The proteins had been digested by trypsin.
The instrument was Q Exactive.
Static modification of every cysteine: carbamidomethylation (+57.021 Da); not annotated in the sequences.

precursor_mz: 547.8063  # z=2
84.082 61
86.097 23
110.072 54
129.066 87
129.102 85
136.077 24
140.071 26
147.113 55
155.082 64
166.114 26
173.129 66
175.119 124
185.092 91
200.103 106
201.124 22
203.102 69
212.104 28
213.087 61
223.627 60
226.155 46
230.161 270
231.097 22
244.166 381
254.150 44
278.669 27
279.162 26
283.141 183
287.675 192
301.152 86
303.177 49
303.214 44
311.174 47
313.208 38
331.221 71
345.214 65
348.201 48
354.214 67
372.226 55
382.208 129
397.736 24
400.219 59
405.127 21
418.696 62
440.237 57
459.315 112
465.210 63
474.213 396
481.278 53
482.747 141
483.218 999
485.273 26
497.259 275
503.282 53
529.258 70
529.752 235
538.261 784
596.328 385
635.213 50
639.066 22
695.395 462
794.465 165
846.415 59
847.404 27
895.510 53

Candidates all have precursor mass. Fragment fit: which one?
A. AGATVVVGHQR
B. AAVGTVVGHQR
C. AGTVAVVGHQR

Answer: A, AGATVVVGHQR. Matched fragment ions of the b and y series: 14 for A, 8 for B and 9 for C.

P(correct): 99%
Fragment matches: 695.395 = y6+, 596.328 = y5+, 497.259 = y4+, 283.141 = b4-H2O+, 794.465 = y7+, 382.208 = b5-H2O+, 175.119 = y1+, 200.103 = b3+, 129.066 = b2+, 301.152 = b4+, 400.219 = b5+, 440.237 = y3+, 372.226 = a5+, 110.072 = Imm-H, 481.278 = b6-H2O+, 503.282 = y10-H2O++, 895.510 = y8+, 303.177 = y2+, 348.201 = y6++, 397.736 = y7++